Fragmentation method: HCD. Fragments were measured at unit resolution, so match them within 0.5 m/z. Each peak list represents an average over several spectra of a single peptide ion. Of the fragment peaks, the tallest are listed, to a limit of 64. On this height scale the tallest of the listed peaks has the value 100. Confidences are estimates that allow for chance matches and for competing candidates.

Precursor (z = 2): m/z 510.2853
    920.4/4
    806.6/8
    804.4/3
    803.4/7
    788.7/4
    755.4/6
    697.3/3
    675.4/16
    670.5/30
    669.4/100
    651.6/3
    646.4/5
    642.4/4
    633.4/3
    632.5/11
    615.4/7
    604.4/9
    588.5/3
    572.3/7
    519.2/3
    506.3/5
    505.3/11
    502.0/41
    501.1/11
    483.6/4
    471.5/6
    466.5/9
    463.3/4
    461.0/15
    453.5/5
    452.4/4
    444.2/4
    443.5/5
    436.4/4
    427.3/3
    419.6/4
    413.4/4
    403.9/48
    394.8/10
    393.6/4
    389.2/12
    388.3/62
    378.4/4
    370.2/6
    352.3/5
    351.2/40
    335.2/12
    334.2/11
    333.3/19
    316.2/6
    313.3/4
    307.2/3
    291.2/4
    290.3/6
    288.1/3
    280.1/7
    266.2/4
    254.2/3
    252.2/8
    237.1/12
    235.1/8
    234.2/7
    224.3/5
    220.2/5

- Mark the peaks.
  * 234.2 = y2
* 291.2 = y3
* 333.3 = b3-H2O
* 335.2 = y7²⁺
* 351.2 = b3
* 352.3 = b3 iso1
* 370.2 = y4-H2O
* 388.3 = y4
* 389.2 = y4 iso1
* 394.8 = y8-H2O²⁺
* 403.9 = y8²⁺
* 461.0 = y9²⁺
* 572.3 = y6
* 604.4 = a6
* 615.4 = b6-NH3
* 632.5 = b6
* 633.4 = b6 iso1
* 669.4 = y7
* 670.5 = y7 iso1
* 920.4 = y9

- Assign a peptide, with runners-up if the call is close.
  VNHPALPGSK 99%

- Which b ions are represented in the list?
  b3 and b6.

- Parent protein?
  Cystathionine beta-lyase MetC (metC, P06721), residues 286 to 295.

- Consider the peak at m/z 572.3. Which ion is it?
  Ion: y6. m/z: 572.3. Corresponds to the last 6 residues (ALPGSK), charge 1+.

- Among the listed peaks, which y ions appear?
  y2, y3, y4, y6, y7, y8 and y9.